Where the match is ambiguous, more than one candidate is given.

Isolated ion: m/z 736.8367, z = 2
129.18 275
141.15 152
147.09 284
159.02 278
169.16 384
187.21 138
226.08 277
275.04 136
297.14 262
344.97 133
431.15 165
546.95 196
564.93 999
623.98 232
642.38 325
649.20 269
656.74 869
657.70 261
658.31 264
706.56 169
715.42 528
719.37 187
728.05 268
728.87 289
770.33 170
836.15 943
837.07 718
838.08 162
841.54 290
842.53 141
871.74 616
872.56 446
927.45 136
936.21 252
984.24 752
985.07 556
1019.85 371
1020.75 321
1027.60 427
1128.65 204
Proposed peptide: [+43.0058]-DADTGEAKFGYQK
Chance of being right: 80%
Peaks accounted for:
129.18 275 y_1-H2O
141.15 152 none
147.09 284 y_1
159.02 278 b_1
169.16 384 none
187.21 138 none
226.08 277 none
275.04 136 none
297.14 262 none
344.97 133 none
431.15 165 none
546.95 196 none
564.93 999 y_10(2+)
623.98 232 none
642.38 325 y_5
649.20 269 none
656.74 869 none
657.70 261 none
658.31 264 none
706.56 169 none
715.42 528 none
719.37 187 none
728.05 268 prec-H2O(2+)
728.87 289 none
770.33 170 y_6
836.15 943 none
837.07 718 none
838.08 162 none
841.54 290 y_7
842.53 141 y_7 M+1
871.74 616 none
872.56 446 none
927.45 136 none
936.21 252 none
984.24 752 none
985.07 556 none
1019.85 371 none
1020.75 321 none
1027.60 427 y_9
1128.65 204 y_10

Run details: Material from Methylorubrum extorquens PA1 was analysed. The sample: strain: PA1; material: bacterial cells. Digestion enzyme: trypsin. The measurements used Orbitrap Fusion as the mass spectrometer and HCD for fragmentation. MS2 resolution: low (0.5 m/z tolerance).